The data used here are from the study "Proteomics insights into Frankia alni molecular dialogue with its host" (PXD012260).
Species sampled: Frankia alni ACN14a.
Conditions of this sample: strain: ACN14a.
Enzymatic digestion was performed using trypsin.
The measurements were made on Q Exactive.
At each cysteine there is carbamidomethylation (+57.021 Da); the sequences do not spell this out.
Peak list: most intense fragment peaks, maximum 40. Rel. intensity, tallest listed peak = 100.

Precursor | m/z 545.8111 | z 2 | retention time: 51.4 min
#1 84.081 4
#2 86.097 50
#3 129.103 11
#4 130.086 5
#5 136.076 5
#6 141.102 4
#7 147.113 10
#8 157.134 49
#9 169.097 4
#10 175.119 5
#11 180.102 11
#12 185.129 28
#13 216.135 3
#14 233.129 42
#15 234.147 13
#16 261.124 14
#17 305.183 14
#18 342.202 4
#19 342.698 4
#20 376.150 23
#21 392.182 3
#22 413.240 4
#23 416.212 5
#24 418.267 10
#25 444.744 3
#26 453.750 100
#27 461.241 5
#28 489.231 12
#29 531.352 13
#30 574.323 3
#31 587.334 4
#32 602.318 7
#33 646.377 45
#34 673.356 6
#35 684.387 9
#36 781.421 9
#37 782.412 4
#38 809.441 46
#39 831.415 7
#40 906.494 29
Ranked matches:
1. LAPYDLLASK, 0.99
Elemental formula: C51H83N11O15; Calculated mass: 1089.6070 Da; Bonds covered: 8 of 9; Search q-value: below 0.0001; From protein: Argininosuccinate lyase (argH, Q0RFB3); Location: 69-78; Protein's organism: Frankia alni; Measured neutral mass: 1089.608 Da; Order not fixed by the main ion series: L1-A2
Interpreted peaks:
* 453.750 = y8++
* 86.097 = immonium L/I
* 157.134 = a2+
* 809.441 = y7+
* 646.377 = y6+
* 233.129 = PY-CO internal
* 906.494 = y8+
* 185.129 = b2+
* 376.150 = PYD internal
* 305.183 = y3+
* 261.124 = PY internal
* 531.352 = y5+
* 234.147 = y2+
* 489.231 = PYDL internal
* 129.103 = y1-H2O+
* 147.113 = y1+
* 418.267 = y4+
* 602.318 = PYDLL internal
* 673.356 = b6+
* 130.086 = y1-NH3+
* 136.076 = immonium Y
* 342.202 = DLL internal
* 84.081 = immonium K-NH3
* 141.102 = AP-CO internal
* 413.240 = DLLA internal
* 169.097 = AP internal
* 216.135 = y2-H2O+
* 392.182 = YDL internal
* 444.744 = y8-H2O++